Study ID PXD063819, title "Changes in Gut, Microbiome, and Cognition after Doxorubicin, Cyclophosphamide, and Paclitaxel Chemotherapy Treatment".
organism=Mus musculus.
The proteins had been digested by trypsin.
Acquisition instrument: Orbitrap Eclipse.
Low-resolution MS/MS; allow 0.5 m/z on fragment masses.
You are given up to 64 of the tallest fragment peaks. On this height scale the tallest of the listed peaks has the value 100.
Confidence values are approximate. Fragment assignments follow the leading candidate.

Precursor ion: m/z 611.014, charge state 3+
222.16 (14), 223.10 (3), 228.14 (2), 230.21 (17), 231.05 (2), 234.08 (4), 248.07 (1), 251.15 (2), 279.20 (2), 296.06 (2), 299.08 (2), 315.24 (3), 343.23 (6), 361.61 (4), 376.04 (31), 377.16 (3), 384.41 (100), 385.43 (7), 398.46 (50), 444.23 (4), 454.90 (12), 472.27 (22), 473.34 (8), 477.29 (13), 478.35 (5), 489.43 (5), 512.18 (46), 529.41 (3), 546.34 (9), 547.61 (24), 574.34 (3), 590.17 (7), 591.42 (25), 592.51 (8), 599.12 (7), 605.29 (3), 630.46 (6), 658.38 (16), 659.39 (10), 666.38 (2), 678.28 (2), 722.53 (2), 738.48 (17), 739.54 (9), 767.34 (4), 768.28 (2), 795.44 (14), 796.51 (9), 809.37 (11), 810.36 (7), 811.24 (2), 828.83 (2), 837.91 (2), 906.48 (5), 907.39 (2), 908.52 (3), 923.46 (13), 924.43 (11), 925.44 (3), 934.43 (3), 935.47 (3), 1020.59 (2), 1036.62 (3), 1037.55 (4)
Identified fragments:
477.29 → y2 +TK(tmt)
591.42 → y3 +N
738.48 → y4 +F
809.37 → y5 +A
923.46 → y6 +N
1036.62 → y7 +L
343.23 → b1 +(tmt)-I
472.27 → b2 +E
658.38 → b3 +W
795.44 → b4 +H
398.46 → b4^2
908.52 → b5 +L
454.90 → b5^2
512.18 → b6^2 +N
547.61 → b7^2 +A
574.34 → y3-NH3
906.48 → y6-NH3
315.24 → a1
444.23 → a2
630.46 → a3
473.34 → b2 M+1
478.35 → y2 M+1
592.51 → y3 M+1
739.54 → y4 M+1
796.51 → b4 M+1
810.36 → y5 M+1
907.39 → y6-NH3 M+1
Proposed peptide: (tmt)-IEWHLNAFNTK(tmt) - 99%
Formula: C80[13C]8H133N19[15N]2O21 | Monoisotopic mass: 1830.0194 Da | Bond coverage: 9 of 10 | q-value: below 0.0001 | Organism: Mus musculus | Measured neutral mass: 1830.020 Da